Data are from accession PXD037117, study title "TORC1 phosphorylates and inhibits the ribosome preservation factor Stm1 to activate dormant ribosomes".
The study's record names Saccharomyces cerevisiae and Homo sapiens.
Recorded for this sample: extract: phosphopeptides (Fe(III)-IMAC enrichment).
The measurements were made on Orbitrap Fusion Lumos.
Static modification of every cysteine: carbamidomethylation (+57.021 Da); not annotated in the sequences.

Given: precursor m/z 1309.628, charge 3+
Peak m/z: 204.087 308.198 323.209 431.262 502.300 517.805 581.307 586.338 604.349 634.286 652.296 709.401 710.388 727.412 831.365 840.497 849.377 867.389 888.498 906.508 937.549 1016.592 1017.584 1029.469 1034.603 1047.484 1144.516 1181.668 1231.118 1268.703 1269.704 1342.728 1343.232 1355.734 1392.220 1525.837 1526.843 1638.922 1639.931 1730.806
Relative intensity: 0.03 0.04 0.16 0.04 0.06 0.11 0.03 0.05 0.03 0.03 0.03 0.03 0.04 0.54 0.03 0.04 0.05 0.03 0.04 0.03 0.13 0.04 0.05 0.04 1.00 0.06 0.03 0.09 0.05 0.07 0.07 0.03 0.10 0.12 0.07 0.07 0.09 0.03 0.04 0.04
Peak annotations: nothing assigned
Likeliest peptide: unknown
Measured neutral mass: 3925.862 Da